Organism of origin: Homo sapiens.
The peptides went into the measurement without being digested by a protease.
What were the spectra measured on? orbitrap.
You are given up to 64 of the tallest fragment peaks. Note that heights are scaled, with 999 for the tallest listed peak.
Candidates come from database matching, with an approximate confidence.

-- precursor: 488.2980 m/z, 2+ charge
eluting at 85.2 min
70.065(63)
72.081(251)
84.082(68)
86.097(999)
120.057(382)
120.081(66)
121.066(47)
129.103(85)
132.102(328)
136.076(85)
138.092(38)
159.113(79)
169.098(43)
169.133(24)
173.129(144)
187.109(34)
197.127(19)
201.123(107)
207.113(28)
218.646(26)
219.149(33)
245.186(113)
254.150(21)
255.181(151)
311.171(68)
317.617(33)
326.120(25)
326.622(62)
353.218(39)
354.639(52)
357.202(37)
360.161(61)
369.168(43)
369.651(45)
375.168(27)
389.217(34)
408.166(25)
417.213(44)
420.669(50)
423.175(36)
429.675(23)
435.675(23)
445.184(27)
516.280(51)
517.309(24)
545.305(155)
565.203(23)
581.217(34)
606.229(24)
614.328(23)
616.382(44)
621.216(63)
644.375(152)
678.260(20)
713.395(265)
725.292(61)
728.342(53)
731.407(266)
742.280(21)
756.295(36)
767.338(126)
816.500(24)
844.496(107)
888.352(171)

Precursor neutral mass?
By the relation M = (m/z − 1.00728) × 2, M is 974.581 Da.

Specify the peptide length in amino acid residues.
It has 9 residues.

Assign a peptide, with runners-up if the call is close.
KYGPVVSLL
Estimated probability: 95%

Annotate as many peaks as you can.
86.10 Imm-L/I, 132.10 y1, 731.41 b7, 713.40 b7-18, 72.08 Imm-V, 545.31 b5, 644.38 b6, 173.13 SL-28 internal, 245.19 y2, 201.12 SL internal, 844.50 b8, 136.08 Imm-Y, 159.11 VS-28 internal, 84.08 Imm-K-17, 70.07 Imm-P, 417.21 YGPV internal, 616.38 a6, 169.10 VS-18 internal, 353.22 GPVV internal, 357.20 b7-18^2, 187.11 VS internal, 169.13 PV-28 internal, 816.50 a8, 517.31 a5, 254.15 GPV internal, 197.13 PV internal

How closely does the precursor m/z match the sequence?
m/z calculated: 488.2973. Resulting error: +1.4 ppm.

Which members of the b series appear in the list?
b5, b6, b7 and b8.

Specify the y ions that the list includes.
y1 and y2.

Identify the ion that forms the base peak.
m/z 86.097 is identified as Imm-L/I, representing the immonium ion of leucine or isoleucine.